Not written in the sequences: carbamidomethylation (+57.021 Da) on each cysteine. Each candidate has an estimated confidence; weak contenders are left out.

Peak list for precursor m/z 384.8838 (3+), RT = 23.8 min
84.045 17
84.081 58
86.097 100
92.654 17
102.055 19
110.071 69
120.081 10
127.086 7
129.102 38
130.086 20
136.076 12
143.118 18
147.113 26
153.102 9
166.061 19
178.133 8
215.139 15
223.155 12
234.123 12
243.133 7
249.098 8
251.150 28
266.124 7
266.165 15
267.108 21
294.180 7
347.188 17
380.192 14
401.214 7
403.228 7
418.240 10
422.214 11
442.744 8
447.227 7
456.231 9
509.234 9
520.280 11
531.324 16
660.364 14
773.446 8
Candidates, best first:
* LHELEIRDK, probability 0.99
Modified residues: none; Theoretical neutral mass: 1151.6299 Da; Share of listed intensity explained: 78%; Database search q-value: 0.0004
Assignments:
84.045 17 imm E-H2O
84.081 58 imm K-NH3
86.097 100 imm L/I
92.654 17 ?
102.055 19 imm E
110.071 69 imm H
120.081 10 ?
127.086 7 ?
129.102 38 y1-H2O
130.086 20 y1-NH3
136.076 12 ?
143.118 18 ?
147.113 26 y1
153.102 9 ?
166.061 19 ?
178.133 8 ?
215.139 15 internal EL-CO
223.155 12 a2
234.123 12 ?
243.133 7 internal EL
249.098 8 internal HE-H2O
251.150 28 b2
266.124 7 ?
266.165 15 y4++
267.108 21 internal HE
294.180 7 ?
347.188 17 y8+++
380.192 14 b3
401.214 7 y3-NH3
403.228 7 ?
418.240 10 y3
422.214 11 ?
442.744 8 y7-H2O++
447.227 7 ?
456.231 9 ?
509.234 9 internal HELE
520.280 11 y8++
531.324 16 y4
660.364 14 y5
773.446 8 y6

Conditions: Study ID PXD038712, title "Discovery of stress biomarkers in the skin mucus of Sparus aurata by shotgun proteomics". Biological source: Sparus aurata. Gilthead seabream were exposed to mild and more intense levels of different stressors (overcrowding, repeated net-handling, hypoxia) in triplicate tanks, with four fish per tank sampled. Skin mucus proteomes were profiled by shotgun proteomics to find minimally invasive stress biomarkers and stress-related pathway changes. Sample details: material: skin mucus; treatment: hypoxia. The protease used was trypsin. The data come from Q Exactive.